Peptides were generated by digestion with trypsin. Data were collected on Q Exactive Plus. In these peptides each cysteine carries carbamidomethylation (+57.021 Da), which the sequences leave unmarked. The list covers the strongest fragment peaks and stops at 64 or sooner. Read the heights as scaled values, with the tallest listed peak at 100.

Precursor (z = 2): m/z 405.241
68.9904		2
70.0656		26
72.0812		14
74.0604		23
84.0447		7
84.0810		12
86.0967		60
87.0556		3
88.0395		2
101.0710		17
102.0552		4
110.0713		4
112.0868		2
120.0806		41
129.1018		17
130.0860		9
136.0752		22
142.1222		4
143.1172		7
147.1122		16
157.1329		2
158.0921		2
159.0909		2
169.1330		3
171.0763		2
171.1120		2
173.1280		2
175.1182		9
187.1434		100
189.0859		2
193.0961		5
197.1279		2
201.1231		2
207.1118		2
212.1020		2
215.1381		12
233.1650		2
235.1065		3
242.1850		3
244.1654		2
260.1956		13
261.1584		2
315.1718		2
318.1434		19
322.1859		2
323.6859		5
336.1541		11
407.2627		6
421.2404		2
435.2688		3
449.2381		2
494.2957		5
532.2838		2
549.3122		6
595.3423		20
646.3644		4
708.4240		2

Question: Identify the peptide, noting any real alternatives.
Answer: TLTSFLK
Confidence: almost certain
Other possibilities: nothing close

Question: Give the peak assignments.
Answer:
a1: 74.0604
K-NH3 immonium: 84.0810
L/I immonium: 86.0967
F immonium: 120.0806
y1-H2O: 129.1018
y1-NH3: 130.0860
y1: 147.1122
int(TS-H2O): 171.0763
a2: 187.1434
int(TS): 189.0859
b2-H2O: 197.1279
int(SF-CO): 207.1118
b2: 215.1381
int(FL-CO): 233.1650
int(SF): 235.1065
y2-H2O: 242.1850
y2: 260.1956
int(FL): 261.1584
int(TSF-H2O): 318.1434
int(TSF): 336.1541
y3: 407.2627
int(LTSF): 449.2381
y4: 494.2957
y5: 595.3423
y6: 708.4240